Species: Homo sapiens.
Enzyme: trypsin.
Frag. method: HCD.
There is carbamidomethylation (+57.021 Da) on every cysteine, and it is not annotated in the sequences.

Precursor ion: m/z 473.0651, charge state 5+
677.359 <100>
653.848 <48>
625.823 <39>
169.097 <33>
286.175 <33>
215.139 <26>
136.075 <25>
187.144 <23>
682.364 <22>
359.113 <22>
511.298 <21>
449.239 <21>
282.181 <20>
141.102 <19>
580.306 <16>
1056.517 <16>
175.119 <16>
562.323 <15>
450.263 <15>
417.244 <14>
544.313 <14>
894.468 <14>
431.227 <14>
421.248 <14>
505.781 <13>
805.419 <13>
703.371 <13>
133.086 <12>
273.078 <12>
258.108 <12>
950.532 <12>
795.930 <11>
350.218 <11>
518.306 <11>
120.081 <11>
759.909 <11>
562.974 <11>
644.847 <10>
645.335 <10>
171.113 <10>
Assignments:
ion	m/z
y1	175.119
y3	417.244
y4	580.306
y5	677.359
y6	805.419
y8	1056.517
y11++	703.371
y12++	759.909
y14+++	562.974
b2	215.139
b3	286.175
b4	449.239
b5	562.323
b4-H2O	431.227
b5-H2O	544.313
a2	187.144
int PA-CO	141.102
int PA	169.097
int LPA	282.181
int IVH	350.218
int PAIVH	518.306
immonium Y	136.075
Peptide call: TLAYLLPAIVHINHQPYLER
Est. probability: 99%
Other possibilities: none in contention
Modifications: none | Molecular formula: C111H173N29O28 | Monoisotopic mass: 2360.3005 Da | Precursor mass error: -4.8 ppm | Source protein: Probable ATP-dependent RNA helicase DDX17 (DDX17, Q92841) | Residues: 222-241 | Protein's organism: Homo sapiens | Order not shown by the fragments: T1-L2, P7-A8, V10-I12, N13-H14, L18-E19